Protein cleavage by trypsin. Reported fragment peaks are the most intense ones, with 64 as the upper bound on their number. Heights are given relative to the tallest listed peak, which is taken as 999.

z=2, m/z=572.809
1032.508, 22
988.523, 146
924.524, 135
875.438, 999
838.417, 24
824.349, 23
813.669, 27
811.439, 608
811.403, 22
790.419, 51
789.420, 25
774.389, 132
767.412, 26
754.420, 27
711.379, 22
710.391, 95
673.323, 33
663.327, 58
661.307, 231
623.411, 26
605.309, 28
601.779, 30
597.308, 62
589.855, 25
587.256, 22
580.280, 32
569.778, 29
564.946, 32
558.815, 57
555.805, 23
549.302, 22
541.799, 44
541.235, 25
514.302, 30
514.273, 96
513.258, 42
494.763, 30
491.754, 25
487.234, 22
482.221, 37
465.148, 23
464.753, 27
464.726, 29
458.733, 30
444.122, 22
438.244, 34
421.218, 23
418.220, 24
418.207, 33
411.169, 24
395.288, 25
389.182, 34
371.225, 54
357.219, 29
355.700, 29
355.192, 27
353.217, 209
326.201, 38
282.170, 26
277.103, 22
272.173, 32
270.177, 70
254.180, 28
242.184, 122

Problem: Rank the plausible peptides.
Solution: [Carbamidomethyl]-VITIM[Oxidation]QNPR (probable)

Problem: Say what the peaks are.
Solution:
y2: 272.17
y4: 514.27
y5: 661.31
y6: 774.39
y7: 875.44
y8: 988.52
y8^2: 494.76
b2: 270.18
b3: 371.23
y5-CH4SO: 597.31
y6-CH4SO: 710.39
y7-CH4SO: 811.44
y8-CH4SO: 924.52
b3-H2O: 353.22
a2: 242.18
int. IM[Oxidation]Q: 389.18

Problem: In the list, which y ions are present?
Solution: y2, y4, y5, y6, y7 and y8.

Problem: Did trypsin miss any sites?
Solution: Missed cleavages: none.